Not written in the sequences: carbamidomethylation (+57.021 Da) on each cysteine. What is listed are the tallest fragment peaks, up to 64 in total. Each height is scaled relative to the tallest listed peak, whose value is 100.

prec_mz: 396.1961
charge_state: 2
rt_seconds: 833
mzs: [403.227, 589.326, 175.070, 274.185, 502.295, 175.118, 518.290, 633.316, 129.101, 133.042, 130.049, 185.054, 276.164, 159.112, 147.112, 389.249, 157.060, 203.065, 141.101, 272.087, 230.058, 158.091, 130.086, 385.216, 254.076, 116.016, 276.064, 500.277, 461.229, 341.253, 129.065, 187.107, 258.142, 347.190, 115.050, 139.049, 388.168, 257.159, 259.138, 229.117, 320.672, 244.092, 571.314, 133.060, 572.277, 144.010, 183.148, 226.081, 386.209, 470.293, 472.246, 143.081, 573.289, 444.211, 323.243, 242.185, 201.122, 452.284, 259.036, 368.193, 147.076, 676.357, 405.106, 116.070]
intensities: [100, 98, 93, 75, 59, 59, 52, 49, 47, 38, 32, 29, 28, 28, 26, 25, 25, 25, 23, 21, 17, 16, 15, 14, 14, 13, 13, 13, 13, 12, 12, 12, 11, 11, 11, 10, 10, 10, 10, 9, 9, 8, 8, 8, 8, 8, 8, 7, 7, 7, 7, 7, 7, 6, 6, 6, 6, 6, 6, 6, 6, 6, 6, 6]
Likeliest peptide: DSSVEVR, probability 99%
Mods: none | Elemental formula: C31H54N10O14 | Monoisotopic mass: 790.3821 Da | Precursor mass error: -5.6 ppm | Share of listed intensity explained: 50% | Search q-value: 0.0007 | Protein's organism: Homo sapiens | Neutral mass: 790.378 Da | Residues the ladder does not order: none
Peak assignments:
y3+ 403.227
y5+ 589.326
a2+ 175.070
y2+ 274.185
y4+ 502.295
y1+ 175.118
b2-H2O+ 185.054
internal SV-CO 159.112
b2+ 203.065
b3-H2O+ 272.087
y1-NH3+ 158.091
y3-H2O+ 385.216
internal SV 187.107
y2-NH3+ 257.159
internal VE 229.117
y5-H2O+ 571.314
internal VE-CO 201.122
y6+ 676.357

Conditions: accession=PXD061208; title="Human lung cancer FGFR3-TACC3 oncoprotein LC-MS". Biological source: Homo sapiens. Sample conditions: strain: A549; material: cell lysate immunoprecipitate; extract: anti-FLAG immunoprecipitation. The peptides come from proteins digested with trypsin. MS instrument: Orbitrap Exploris 480 | fragmentation: HCD.